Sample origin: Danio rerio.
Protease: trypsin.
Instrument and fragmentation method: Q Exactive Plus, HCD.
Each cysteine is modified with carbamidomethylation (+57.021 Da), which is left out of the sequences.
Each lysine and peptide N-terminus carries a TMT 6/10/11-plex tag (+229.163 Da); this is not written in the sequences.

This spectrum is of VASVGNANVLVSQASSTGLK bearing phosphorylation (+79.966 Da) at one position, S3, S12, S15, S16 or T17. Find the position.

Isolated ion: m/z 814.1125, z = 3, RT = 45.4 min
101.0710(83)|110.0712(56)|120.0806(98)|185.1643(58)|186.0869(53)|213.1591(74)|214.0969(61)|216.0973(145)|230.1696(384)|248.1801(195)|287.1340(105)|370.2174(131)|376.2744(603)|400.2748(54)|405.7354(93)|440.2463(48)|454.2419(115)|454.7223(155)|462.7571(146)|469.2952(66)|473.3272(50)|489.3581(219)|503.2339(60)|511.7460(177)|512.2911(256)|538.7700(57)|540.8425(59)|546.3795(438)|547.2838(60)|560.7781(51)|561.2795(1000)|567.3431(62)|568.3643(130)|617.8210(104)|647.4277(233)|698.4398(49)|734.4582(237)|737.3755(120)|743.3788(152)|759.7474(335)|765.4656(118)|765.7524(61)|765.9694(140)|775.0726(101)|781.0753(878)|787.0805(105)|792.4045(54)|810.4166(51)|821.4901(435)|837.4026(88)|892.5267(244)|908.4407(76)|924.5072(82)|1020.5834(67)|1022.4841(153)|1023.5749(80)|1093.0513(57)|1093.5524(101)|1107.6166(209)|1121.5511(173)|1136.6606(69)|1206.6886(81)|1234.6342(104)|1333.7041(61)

When tested against b8 at 1022.4841, y9 at 1107.6166 and b9 at 1121.5511, the placement at S3 holds and the placement at S12 does not. Supporting ion data: y6 at 821.4901, y7 at 892.5267 and y9 at 1107.6166. Fit: S3, not S15. y5 at 734.4582, y6 at 821.4901 and y7 at 892.5267 can be matched with the modification on S3, but not with it on S16. It is on S3, making the peptide VAS[Phospho]VGNANVLVSQASSTGLK.

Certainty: 99%
Peak identities: imm(Q) (101.0710) | cleaved tag (230.1696) | internal SQA (287.1340) | y1 (376.2744) | b2 (400.2748) | b3-H3PO4 (469.2952) | y2 (489.3581) | y3 (546.3795) | b4-H3PO4 (568.3643) | y4 (647.4277) | y5 (734.4582) | y6 (821.4901) | b6 (837.4026) | y7 (892.5267) | b7 (908.4407) | b8-H3PO4 (924.5072) | y8 (1020.5834) | b8 (1022.4841) | b9-H3PO4 (1023.5749) | a9 (1093.5524) | y9 (1107.6166) | b9 (1121.5511) | b10-H3PO4 (1136.6606) | y10 (1206.6886) | b10 (1234.6342) | b11 (1333.7041)